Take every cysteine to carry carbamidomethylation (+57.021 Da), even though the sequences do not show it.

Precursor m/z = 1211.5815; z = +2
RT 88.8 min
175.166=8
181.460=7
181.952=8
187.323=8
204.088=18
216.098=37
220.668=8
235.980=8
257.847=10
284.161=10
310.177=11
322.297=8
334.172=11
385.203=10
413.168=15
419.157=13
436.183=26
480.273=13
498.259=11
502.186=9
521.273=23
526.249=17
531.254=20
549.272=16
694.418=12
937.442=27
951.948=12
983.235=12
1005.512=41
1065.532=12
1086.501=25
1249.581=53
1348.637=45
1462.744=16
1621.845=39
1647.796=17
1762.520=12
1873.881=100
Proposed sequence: SQYGLPEDAIVYCNFNQLYK, probability 0.90
Modified residues: only the fixed ones
Formula: C110H160N26O34S
Calculated mass: 2421.1311 Da
Mass error: +7.2 ppm
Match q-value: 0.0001
Organism: Mus musculus
Observed mass: 2421.148 Da
Order taken from the database: S1-Q2, Y3-G4, P6-E7, D8-I10, C13-L18, Y19-K20
Labelled peaks: 1873.88 [y15]; 1249.58 [y9]; 1348.64 [y10]; 216.10 [b2]; 937.44 [y15 2+]; 436.18 [b4]; 1086.50 [y8]; 521.27 [a5]; 531.25 [b5-H2O]; 1647.80 [y13]; 526.25 [int(PEDAI)]; 549.27 [b5]; 413.17 [int(PEDA)]; 419.16 [b4-NH3]; 310.18 [y2]

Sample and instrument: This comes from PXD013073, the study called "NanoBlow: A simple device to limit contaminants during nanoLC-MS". The sample comes from Mus musculus. Conditions of this sample: material: brain tryptic digest; dose: 100 ng peptide injected. Digestion: trypsin. Fragmentation by HCD; spectra measured on Q Exactive.